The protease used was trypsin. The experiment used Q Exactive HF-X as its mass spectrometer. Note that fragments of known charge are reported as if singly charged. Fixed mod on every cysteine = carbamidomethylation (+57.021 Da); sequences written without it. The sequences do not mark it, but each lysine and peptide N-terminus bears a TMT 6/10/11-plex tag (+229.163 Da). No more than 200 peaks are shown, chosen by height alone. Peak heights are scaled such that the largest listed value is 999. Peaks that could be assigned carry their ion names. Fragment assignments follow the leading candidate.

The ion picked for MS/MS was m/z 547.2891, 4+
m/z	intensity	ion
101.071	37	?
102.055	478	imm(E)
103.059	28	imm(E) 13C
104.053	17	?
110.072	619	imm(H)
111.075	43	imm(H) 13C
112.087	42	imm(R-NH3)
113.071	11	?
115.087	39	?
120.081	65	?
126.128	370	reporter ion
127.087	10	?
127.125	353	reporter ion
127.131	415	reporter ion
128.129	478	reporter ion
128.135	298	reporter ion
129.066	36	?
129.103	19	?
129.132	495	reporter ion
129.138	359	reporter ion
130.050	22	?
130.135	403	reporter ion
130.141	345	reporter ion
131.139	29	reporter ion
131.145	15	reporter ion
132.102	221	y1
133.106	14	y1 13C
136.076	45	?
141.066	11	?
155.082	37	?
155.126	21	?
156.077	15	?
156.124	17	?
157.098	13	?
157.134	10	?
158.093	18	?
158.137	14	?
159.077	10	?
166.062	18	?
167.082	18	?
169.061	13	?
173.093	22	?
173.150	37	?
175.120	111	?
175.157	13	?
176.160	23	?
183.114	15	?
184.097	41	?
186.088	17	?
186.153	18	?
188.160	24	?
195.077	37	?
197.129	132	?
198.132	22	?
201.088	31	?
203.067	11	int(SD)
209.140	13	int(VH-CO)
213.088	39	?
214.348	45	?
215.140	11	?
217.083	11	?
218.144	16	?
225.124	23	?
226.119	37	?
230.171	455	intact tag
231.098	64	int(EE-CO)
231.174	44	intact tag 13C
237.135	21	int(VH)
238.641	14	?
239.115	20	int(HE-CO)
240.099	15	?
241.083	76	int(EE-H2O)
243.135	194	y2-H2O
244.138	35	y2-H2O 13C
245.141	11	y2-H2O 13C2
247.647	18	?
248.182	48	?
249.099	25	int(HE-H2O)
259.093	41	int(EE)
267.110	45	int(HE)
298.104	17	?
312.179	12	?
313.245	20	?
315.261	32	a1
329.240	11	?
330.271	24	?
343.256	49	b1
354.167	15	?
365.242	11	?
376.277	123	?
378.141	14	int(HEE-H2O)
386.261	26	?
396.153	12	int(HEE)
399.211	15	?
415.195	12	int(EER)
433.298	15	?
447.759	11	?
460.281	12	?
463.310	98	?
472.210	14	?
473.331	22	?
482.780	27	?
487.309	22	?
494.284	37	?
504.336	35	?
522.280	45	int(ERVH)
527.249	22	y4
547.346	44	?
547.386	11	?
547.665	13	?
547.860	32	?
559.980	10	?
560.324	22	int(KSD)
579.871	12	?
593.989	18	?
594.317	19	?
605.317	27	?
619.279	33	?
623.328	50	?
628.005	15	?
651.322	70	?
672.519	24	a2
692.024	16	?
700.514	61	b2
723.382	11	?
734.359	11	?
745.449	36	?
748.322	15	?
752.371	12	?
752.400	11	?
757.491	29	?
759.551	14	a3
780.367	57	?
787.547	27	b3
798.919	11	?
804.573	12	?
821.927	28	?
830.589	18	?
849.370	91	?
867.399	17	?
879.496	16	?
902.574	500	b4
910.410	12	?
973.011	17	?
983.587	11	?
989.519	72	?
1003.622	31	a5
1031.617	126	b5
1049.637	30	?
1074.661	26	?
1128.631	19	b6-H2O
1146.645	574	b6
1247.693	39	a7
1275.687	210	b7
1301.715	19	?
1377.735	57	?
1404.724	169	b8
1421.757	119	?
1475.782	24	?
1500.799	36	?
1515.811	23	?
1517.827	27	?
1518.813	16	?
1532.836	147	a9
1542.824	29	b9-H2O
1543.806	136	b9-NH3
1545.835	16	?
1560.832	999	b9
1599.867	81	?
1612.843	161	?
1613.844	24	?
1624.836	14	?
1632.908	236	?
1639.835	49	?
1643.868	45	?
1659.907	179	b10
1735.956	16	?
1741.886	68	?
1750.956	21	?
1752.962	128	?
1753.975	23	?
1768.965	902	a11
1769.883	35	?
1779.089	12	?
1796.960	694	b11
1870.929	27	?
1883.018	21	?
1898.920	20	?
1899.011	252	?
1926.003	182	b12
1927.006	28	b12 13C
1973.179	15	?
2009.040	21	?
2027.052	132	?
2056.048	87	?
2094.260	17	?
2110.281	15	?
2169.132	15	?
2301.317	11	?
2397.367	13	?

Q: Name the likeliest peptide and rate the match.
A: LKSDEDEERVHEEL
Match confidence: secure
Other candidates: none

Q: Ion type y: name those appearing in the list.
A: y1 and y4.

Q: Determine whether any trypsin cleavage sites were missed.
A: 2, on the C-terminal side of K2 and R9.

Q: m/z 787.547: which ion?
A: Identity of m/z 787.547: b3 - the first 3 residues (LKS), charge 1+.